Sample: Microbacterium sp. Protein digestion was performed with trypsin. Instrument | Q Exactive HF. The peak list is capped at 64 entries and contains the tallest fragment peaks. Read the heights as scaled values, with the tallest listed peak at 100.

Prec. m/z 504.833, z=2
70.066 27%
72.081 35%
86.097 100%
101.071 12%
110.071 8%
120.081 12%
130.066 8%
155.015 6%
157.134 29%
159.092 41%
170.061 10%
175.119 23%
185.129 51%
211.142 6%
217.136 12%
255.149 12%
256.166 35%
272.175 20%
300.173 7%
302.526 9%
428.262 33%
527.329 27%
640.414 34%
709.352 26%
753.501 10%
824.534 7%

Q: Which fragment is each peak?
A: 175.119 [y1 +R]; 428.262 [y4 +PGV]; 527.329 [y5 +V]; 640.414 [y6 +L]; 753.501 [y7 +L]; 824.534 [y8 +A]; 185.129 [b2 +LA]; 256.166 [b3 +A]; 157.134 [a2]; 70.066 [imm. P]; 72.081 [imm. V]; 86.097 [imm. L/I]

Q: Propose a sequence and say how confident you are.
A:
  LAALLVPGVR 99%

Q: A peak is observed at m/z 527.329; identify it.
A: Peak at m/z 527.329, assigned y5: the last 5 residues (VPGVR), charge 1+.

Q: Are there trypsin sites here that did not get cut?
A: Missed cleavages: none.

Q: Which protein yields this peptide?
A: Uncharacterized protein (NMQ05_09935, A0ACD4B1Q2, Microbacterium maritypicum), residues 212 to 221 (not unique: other genes encoding it, 3).